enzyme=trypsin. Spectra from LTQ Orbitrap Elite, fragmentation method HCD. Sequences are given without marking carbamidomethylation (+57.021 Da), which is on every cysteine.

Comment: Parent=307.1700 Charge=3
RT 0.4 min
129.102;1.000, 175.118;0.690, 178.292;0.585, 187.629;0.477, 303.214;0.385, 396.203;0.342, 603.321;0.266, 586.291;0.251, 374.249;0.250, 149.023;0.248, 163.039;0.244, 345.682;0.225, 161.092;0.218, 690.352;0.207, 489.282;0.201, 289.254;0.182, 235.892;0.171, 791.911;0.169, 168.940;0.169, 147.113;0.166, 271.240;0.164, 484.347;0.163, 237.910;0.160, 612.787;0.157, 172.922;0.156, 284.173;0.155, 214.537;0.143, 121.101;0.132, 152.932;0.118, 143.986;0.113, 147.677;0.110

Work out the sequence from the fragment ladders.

A neutral mass of 918.488 Da follows from the precursor at m/z 307.1700 with charge 3+.

The y series goes from the C-terminus, and its starting value is water plus a proton (19.018):
y1 175.118: +156.100 = R
y2 303.214: +128.096 = K
y3 374.249: +71.035 = A
y4 489.282: +115.033 = D
y5 603.321: +114.039 = N
y6 690.352: +87.031 = S
MH+ - last y ion: 229.14 = a gap that may be K + T (this step gives no order)

So far the sequence reads (229.14 Da)SNDAKR, with masses in place of the unread parts.

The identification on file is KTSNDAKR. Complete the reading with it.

229.14: KT, 229.143 by calculation
The peptide's calculated mass is 918.488 Da.

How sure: 0.99
Fragment assignments: 175.118 -> y(1)+, 187.629 -> y(3)++, 303.214 -> y(2)+, 345.682 -> y(6)++, 374.249 -> y(3)+, 396.203 -> y(7)++, 489.282 -> y(4)+, 586.291 -> y(5)-NH3+, 603.321 -> y(5)+, 690.352 -> y(6)+